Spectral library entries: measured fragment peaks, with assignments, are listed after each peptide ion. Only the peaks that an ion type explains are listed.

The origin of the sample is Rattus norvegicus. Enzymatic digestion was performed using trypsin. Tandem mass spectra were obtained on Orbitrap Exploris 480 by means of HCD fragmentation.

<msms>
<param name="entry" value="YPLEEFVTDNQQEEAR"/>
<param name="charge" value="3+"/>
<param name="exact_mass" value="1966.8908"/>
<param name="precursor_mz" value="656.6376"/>
<msms>
  <ion mz="120.081" i="18" ion="immonium F"/>
  <ion mz="136.076" i="19" ion="immonium Y"/>
  <ion mz="175.119" i="15" ion="y1"/>
  <ion mz="230.076" i="7" ion="DN internal"/>
  <ion mz="243.134" i="10" ion="LE internal"/>
  <ion mz="246.155" i="30" ion="y2"/>
  <ion mz="261.121" i="10" ion="b2"/>
  <ion mz="340.189" i="11" ion="PLE internal"/>
  <ion mz="375.198" i="21" ion="y3"/>
  <ion mz="469.232" i="16" ion="PLEE internal"/>
  <ion mz="486.226" i="11" ion="y4-H2O"/>
  <ion mz="503.252" i="12" ion="b4"/>
  <ion mz="504.239" i="65" ion="y4"/>
  <ion mz="614.286" i="18" ion="b5-H2O"/>
  <ion mz="615.276" i="23" ion="y5-NH3"/>
  <ion mz="616.294" i="24" ion="PLEEF internal"/>
  <ion mz="632.299" i="100" ion="b5"/>
  <ion mz="743.339" i="22" ion="y6-NH3"/>
  <ion mz="751.366" i="16" ion="a6"/>
  <ion mz="760.364" i="21" ion="y6"/>
  <ion mz="761.355" i="9" ion="b6-H2O"/>
  <ion mz="779.365" i="52" ion="b6"/>
  <ion mz="850.431" i="11" ion="a7"/>
  <ion mz="874.398" i="10" ion="y7"/>
  <ion mz="878.429" i="29" ion="b7"/>
  <ion mz="972.401" i="15" ion="y8-NH3"/>
  <ion mz="989.426" i="15" ion="y8"/>
</msms>
</msms>
Confidence: 0.99

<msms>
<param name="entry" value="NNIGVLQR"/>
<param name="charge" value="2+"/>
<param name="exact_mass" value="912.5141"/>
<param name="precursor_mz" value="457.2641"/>
<msms>
  <ion mz="175.119" i="13" ion="y1"/>
  <ion mz="212.068" i="3" ion="b2-NH3"/>
  <ion mz="229.093" i="31" ion="b2"/>
  <ion mz="285.157" i="4" ion="NIG internal"/>
  <ion mz="325.153" i="4" ion="b3-NH3"/>
  <ion mz="342.180" i="4" ion="b3"/>
  <ion mz="555.324" i="5" ion="y5-NH3"/>
  <ion mz="572.350" i="100" ion="y5"/>
  <ion mz="685.436" i="69" ion="y6"/>
  <ion mz="782.452" i="8" ion="y7-NH3"/>
  <ion mz="799.472" i="6" ion="y7"/>
</msms>
</msms>
Confidence: 0.95